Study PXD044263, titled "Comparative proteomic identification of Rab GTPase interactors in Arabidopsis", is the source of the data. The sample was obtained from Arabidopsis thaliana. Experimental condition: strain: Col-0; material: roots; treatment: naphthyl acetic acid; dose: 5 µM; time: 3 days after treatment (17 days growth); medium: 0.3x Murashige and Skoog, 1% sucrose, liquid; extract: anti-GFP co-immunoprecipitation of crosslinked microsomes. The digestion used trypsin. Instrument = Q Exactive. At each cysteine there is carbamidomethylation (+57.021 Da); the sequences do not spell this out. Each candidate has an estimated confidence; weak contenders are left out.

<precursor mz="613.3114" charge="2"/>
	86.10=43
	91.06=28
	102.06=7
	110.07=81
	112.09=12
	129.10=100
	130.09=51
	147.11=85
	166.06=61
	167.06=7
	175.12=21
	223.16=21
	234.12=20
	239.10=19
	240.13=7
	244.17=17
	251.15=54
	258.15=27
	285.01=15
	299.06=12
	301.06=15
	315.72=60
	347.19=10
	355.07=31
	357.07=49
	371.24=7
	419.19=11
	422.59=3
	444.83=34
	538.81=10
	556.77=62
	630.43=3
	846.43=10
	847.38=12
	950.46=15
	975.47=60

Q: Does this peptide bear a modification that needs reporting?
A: No.

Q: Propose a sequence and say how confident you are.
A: IHEDREVAEK
Estimated confidence: high, 99%
Alternative assignments: none in contention

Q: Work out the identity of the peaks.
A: 86.10 L/I immonium | 102.06 E immonium | 110.07 H immonium | 112.09 R-NH3 immonium | 129.10 y1-H2O | 130.09 y1-NH3 | 147.11 y1 | 223.16 a2 | 251.15 b2 | 258.15 y2-H2O | 347.19 y3 | 556.77 y9²⁺ | 846.43 y7 | 950.46 b8 | 975.47 y8